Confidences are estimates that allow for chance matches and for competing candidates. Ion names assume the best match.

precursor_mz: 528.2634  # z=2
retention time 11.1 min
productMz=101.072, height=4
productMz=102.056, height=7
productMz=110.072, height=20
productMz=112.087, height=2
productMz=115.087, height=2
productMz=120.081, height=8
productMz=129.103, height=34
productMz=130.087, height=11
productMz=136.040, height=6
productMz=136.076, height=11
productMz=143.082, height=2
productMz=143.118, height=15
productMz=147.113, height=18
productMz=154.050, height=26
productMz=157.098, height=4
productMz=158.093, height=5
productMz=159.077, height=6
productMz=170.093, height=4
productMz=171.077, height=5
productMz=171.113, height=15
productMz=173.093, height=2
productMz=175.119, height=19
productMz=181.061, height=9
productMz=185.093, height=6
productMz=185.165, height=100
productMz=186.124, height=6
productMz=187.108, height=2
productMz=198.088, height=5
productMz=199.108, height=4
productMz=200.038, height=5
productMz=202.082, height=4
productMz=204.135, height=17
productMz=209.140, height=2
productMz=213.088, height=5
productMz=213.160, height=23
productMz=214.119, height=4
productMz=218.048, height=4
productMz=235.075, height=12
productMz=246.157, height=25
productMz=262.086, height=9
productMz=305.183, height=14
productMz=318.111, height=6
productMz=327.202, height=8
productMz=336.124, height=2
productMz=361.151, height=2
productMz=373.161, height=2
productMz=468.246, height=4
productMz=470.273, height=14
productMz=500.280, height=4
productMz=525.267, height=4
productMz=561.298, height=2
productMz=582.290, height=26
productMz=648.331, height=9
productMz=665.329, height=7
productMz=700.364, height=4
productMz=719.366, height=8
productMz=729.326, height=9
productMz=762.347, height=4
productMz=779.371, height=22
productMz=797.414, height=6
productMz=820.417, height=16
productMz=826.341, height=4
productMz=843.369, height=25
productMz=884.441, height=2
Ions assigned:
y1	147.113
y2	204.135
y3	305.183
y4	468.246
y5	525.267
y6	582.290
y7	729.326
y8	843.369
b2	213.160
b3	327.202
y1-H2O	129.103
y1-NH3	130.087
y2-H2O	186.124
y2-NH3	187.108
y7-CH4SO	665.329
y8-CH4SO	779.371
y8-NH3	826.341
a2	185.165
internal-TG	159.077
internal-VN	214.119
internal-NM(ox)	262.086
imm. Y	136.076
Candidate peptides:
1) LVNM(ox)GGYTGK (prob. 99%)
PTMs: oxidation on M4; Theoretical neutral mass: 1054.5117 Da; Explained intensity: 54%; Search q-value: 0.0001; Observed mass: 1054.512 Da; Residues the ladder does not order: L1-V2

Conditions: Sample source (organism): Homo sapiens. The digesting enzyme was trypsin. MS/MS on Orbitrap Fusion Lumos, fragmentation by HCD.